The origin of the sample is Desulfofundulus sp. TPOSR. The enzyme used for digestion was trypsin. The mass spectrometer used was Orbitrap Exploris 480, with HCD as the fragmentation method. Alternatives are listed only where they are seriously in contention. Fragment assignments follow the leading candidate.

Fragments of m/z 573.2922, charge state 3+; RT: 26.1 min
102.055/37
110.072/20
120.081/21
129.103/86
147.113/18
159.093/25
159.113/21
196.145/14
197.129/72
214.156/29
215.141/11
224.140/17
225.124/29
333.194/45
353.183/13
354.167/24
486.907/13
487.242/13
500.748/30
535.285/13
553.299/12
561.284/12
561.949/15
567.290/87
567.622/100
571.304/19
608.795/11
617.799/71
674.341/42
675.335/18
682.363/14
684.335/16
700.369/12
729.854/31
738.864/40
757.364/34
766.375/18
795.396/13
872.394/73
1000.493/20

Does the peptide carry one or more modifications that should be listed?
No modification to report.

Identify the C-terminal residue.
K (lysine).

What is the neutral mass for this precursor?
1716.855 Da, the result of (m/z minus 1.00728) times 3.

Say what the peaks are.
Imm-E 102.055
Imm-H 110.072
Imm-F 120.081
y1-18 129.103
y1 147.113
Imm-W 159.093
a2 214.156
b2-18 224.140
b2-17 225.124
y2 333.194
b3-18 353.183
b3-17 354.167
y8^2 500.748
b5-18 553.299
precursor-18^3 567.290
precursor-17^3 567.622
y10-18^2 608.795
y10^2 617.799
y11^2 674.341
b12-18^2 684.335
b6-18 700.369
y12-18^2 729.854
y12^2 738.864
y6 757.364
y7 872.394
y8 1000.493

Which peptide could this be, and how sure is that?
QLELSFKDGETHWK (confidence 99%)